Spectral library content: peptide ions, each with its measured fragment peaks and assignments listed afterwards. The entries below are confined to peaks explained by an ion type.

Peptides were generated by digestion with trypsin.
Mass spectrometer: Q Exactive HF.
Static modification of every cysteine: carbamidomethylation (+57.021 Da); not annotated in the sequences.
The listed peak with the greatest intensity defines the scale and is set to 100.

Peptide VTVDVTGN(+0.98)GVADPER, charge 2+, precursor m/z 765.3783
173.127 12 a2
175.118 17 y1
183.112 9 b2-H2O
201.122 34 b2
215.102 6 internal-VD
282.180 21 b3-H2O
314.169 3 internal-VDV
316.148 23 internal-TVD
397.206 17 b4-H2O
401.212 100 y3
415.216 45 b4
587.275 15 y5
743.362 28 y7
858.392 18 y8
915.411 58 y9
1016.458 88 y10
1115.527 14 y11
1230.550 30 y12
1329.612 6 y13
Assignment confidence: 0.99